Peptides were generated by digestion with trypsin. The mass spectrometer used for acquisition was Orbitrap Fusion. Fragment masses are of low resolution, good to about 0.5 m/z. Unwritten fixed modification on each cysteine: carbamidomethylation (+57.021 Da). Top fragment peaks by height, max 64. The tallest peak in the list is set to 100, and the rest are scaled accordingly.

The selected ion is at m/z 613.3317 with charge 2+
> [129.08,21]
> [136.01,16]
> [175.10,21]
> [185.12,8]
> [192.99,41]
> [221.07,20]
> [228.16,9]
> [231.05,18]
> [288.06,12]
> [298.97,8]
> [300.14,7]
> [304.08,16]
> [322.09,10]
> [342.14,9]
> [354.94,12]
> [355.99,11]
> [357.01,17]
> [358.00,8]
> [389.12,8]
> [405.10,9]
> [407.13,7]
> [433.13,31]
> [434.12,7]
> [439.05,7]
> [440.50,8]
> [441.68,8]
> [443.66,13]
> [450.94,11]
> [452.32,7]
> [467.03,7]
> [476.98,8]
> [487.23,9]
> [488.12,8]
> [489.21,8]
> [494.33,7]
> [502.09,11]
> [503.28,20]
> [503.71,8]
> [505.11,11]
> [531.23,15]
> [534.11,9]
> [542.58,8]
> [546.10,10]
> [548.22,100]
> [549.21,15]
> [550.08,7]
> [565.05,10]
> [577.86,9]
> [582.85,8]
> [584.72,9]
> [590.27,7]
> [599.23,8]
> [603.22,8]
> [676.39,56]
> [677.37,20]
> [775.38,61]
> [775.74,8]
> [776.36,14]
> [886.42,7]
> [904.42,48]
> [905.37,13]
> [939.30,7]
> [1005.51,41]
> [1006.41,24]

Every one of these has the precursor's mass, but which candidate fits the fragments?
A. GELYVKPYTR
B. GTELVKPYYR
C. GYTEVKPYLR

C, i.e. GYTEVKPYLR.

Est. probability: 99%
Explained peaks: 136.01 imm Y | 175.10 y1 | 192.99 a2 | 221.07 b2 | 288.06 y2 | 304.08 b3-H2O | 322.09 b3 | 433.13 b4-H2O or y3-H2O | 450.94 b4 or y3 | 494.33 y8-H2O^2 | 503.28 y8^2 | 531.23 y4-NH3 | 548.22 y4 | 549.21 y4 M+1 | 584.72 y9^2 | 676.39 y5 | 677.37 y5 M+1 | 775.38 y6 | 886.42 y7-H2O | 904.42 y7 | 905.37 y7 M+1 | 1005.51 y8 | 1006.41 y8 M+1